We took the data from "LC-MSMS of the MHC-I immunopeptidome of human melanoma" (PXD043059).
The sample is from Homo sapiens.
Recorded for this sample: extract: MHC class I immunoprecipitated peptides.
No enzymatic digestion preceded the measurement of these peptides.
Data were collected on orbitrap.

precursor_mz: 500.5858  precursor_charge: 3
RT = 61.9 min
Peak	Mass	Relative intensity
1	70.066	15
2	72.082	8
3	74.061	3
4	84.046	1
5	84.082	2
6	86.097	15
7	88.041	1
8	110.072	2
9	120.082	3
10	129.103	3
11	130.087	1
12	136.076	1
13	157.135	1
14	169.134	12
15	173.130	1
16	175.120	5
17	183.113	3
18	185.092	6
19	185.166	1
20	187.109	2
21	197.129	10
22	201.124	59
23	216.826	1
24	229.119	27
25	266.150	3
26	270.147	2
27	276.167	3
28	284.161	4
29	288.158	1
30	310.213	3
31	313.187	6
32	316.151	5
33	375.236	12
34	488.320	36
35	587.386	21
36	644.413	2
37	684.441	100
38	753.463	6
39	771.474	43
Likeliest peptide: TTMDTYKELIER, tentative, 60%
Peak labels:
mz,ion
74.061,a1
84.046,E-H2O immonium
84.082,K-NH3 immonium
86.097,L/I immonium
88.041,D immonium
136.076,Y immonium
175.120,y1
185.092,b2-H2O